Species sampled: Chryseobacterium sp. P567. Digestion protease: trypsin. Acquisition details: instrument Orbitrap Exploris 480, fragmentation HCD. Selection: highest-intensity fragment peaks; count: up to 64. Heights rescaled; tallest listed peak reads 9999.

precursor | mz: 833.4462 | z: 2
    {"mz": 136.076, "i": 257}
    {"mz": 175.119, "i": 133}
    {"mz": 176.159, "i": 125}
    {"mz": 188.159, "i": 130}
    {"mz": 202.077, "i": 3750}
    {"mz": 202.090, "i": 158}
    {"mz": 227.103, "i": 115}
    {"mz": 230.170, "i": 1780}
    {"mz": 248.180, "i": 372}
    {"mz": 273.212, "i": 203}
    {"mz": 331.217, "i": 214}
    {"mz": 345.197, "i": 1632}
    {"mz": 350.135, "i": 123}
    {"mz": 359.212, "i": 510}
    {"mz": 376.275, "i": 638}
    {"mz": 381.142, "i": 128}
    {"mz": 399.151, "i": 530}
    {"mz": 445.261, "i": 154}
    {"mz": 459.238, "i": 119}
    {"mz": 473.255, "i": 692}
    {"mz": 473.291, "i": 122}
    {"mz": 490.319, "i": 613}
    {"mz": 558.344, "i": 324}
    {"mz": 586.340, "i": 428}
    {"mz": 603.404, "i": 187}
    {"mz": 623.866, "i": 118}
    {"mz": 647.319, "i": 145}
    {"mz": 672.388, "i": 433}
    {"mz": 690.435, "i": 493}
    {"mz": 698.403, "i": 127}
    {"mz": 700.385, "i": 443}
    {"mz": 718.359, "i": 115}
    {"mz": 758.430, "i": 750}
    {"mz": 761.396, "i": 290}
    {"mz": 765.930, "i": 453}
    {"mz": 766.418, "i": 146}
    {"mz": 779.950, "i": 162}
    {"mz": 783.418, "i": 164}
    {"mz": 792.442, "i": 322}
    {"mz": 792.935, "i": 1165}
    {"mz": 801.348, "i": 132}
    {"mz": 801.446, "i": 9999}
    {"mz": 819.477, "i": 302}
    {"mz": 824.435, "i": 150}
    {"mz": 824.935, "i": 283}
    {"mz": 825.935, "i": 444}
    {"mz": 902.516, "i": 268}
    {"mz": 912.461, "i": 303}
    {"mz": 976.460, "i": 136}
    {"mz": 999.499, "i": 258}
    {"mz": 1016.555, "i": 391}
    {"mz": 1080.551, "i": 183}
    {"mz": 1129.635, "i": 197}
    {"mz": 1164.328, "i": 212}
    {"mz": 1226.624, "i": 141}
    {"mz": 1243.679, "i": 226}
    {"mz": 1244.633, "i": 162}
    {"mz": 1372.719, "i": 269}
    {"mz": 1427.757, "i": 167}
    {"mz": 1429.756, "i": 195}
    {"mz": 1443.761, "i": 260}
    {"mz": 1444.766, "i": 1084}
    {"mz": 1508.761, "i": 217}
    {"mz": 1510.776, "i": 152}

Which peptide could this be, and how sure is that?
(tmt)-ENLNM(ox)ESINK(tmt)
Certainty: confident
Next best: none

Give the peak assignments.
801.446	parent-CH4SO^2+
230.170	whole tag
473.255	b2
376.275	y1
490.319	y2
359.212	b1
690.435	y4
700.385	b4
672.388	a4
586.340	b3
1016.555	y7-CH4SO
558.344	a3
912.461	b6-CH4SO
819.477	y5
824.935	parent-NH3^2+
902.516	y6-CH4SO
999.499	b7-CH4SO
1243.679	y9-CH4SO
331.217	a1
1129.635	y8-CH4SO
603.404	y3
1080.551	y7
783.418	b5-CH4SO
445.261	a2
824.435	parent-H2O^2+
1226.624	b9-CH4SO
976.460	b6
473.291	y2-NH3

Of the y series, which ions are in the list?
y1, y2, y3, y4, y5 and y7.

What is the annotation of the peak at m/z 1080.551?
m/z 1080.551 is y7: the last 7 residues (NMESINK), charge 1+.

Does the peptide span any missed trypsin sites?
None.